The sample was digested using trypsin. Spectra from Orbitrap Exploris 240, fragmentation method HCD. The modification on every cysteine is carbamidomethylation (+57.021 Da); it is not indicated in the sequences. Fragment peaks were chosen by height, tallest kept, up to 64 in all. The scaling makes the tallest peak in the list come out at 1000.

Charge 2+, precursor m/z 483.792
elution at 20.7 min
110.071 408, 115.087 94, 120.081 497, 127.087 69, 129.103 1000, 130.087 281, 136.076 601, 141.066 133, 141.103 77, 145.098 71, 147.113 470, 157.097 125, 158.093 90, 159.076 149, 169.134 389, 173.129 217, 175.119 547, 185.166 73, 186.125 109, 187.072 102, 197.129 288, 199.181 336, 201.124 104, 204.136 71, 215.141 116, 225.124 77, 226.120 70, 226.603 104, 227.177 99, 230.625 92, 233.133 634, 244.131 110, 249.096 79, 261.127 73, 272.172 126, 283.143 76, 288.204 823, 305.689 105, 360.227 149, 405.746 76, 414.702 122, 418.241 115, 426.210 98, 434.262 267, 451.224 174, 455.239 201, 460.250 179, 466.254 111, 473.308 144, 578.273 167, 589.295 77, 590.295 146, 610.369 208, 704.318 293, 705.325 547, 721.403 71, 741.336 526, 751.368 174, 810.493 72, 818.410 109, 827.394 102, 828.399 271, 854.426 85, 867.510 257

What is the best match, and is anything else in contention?
VGSLHIGGVK (secure, 99%)

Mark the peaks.
110.071 immonium H; 129.103 a2; 130.087 y1-NH3; 147.113 y1; 157.097 b2; 226.120 b3-H2O; 244.131 b3; 305.689 y6 2+; 360.227 y4; 405.746 y8 2+; 434.262 y9 2+; 473.308 y5; 610.369 y6; 721.403 b8; 810.493 y8; 867.510 y9

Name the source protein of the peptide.
Protein PLASTID MOVEMENT IMPAIRED 1 (PMI1, Q9C8E6), residues 767 to 776; it is shared, with other genes numbering 2.